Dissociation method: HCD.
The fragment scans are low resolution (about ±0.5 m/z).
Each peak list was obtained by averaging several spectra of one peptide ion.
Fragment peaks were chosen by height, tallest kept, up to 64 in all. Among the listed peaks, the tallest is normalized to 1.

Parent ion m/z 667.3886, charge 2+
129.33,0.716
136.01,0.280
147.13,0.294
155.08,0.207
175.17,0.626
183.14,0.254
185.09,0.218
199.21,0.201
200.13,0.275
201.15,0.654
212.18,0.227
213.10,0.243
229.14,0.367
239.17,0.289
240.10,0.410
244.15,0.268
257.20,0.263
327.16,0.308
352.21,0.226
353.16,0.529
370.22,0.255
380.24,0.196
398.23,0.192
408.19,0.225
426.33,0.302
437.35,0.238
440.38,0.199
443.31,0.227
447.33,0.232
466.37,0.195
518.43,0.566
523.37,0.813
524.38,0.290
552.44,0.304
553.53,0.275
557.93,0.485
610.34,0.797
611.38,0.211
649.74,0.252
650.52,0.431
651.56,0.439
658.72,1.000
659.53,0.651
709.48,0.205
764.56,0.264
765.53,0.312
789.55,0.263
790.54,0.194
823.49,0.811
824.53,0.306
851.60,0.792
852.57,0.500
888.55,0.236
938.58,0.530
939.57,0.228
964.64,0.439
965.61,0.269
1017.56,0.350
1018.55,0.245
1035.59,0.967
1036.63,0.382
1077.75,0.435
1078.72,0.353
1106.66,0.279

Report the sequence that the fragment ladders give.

Converting the precursor at m/z 667.3886 (2+) to neutral mass gives 1332.763 Da.

For the y series, read from the C-terminus and start from water plus a proton (19.018):
y1 175.17: +156.15 = R
y3 426.33: +251.16 = a gap consistent with H + N
y4 523.37: +97.04 = P
y5 651.56: +128.19 = K/Q
y6 764.56: +113.00 = L/I
y7 851.60: +87.04 = S
y8 964.64: +113.04 = L/I
y9 1077.75: +113.11 = L/I
Gap between the last y ion and the whole peptide (MH+): 256.02 = maybe K/Q + K/Q

b series | from N-terminus | start H+ (1.007):
b2 257.20: +256.19 = maybe K/Q + K/Q
b3 370.22: +113.02 = L/I

Putting the steps together: <256.19>LLSL(K/Q)P<251.16>R. This is not a full sequence. Any L could be I.

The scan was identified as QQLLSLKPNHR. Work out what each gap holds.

Gap 256.19 -> QQ (256.117)
Gap 251.16 -> NH (251.102)
Whole peptide: calculated 1332.763 Da, measured 1332.763.

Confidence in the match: 0.99
Annotated peaks: 175.17: y1 | 229.14: a2 | 239.17: b2-18 | 257.20: b2 | 352.21: b3-18 | 370.22: b3 | 426.33: y3 | 466.37: b4-17 | 523.37: y4 | 524.38: y4+i | 552.44: b5-18 | 651.56: y5 | 658.72: precursor-18^2 | 764.56: y6 | 851.60: y7 | 852.57: y7+i | 964.64: y8 | 965.61: y8+i | 1077.75: y9 | 1078.72: y9+i